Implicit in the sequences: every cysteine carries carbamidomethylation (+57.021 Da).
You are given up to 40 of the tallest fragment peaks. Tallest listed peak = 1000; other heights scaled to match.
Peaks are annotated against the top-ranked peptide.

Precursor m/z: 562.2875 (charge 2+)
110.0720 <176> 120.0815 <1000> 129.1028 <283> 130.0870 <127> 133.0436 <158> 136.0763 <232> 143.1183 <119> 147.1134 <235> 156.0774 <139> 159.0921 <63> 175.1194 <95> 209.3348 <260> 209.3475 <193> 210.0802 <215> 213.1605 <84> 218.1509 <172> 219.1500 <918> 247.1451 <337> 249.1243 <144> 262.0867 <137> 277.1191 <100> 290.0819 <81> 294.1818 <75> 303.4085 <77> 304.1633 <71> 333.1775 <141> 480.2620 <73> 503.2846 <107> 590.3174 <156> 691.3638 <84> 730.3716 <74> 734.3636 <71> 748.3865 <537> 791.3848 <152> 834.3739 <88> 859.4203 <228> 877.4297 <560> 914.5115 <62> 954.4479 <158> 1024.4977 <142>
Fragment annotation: 147.1134 y1 | 218.1509 y2 | 333.1775 y3 | 503.2846 y5 | 590.3174 y6 | 691.3638 y7 | 748.3865 y8 | 877.4297 y9 | 1024.4977 y10 | 247.1451 b2 | 129.1028 y1-H2O | 130.0870 y1-NH3 | 730.3716 y8-H2O | 859.4203 y9-H2O | 219.1500 a2 | 249.1243 int FE-CO | 277.1191 int FE | 120.0815 F immonium
Likeliest peptide: VFEGTSGIDAK
Certainty: 0.99
Formula: C49H78N12O18; Error: +4.2 ppm; Bonds covered: 9 of 10; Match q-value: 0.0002; Source protein: V-type proton ATPase subunit B (Vha55, P31409); Taxon: Drosophila melanogaster; Cleavage: one end was not made by the enzyme; Residues whose order the peaks leave open: G7-I8

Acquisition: Origin (species): Drosophila melanogaster. Protein digestion was performed with trypsin. The fragments were produced by HCD.